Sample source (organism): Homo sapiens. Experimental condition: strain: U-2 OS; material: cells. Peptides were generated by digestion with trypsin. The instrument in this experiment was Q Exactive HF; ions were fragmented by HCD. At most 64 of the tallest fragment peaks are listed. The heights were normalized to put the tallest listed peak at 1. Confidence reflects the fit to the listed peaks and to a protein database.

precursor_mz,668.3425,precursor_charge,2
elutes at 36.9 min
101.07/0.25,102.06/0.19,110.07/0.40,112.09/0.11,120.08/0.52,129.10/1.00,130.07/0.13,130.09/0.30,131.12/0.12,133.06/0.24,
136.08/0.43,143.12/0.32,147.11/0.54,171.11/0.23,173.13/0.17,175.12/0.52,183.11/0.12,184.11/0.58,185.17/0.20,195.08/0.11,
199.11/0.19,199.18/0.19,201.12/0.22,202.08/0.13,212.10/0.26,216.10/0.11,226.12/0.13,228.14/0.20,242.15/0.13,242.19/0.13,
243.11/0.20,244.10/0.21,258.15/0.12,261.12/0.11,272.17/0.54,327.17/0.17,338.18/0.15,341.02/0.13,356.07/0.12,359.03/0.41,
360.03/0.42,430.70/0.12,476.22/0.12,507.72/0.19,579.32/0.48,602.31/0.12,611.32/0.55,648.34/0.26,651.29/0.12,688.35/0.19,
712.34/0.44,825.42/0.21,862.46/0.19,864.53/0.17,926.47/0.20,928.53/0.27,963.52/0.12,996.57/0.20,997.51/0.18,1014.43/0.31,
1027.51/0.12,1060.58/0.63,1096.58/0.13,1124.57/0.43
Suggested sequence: NPPTTIGM(ox)M(ox)TLK
Posterior probability: 99%
Mods: oxidation on M8 and oxidation on M9
Calculated mass: 1334.6574 Da
Precursor error: +9.8 ppm
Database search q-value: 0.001
Residues whose order the peaks leave open: G7-L11
Assigned peaks:
- 129.10: y1-H2O+
- 130.09: y1-NH3+
- 147.11: y1+
- 184.11: a2+
- 195.08: b2-NH3+
- 212.10: b2+
- 242.19: y2-H2O+
- 579.32: y11-CH4SO++
- 602.31: y11-H2O++
- 611.32: y11++
- 648.34: y6-CH4SO+
- 712.34: y6+
- 825.42: y7+
- 926.47: y8+
- 963.52: y9-CH4SO+
- 1027.51: y9+
- 1124.57: y10+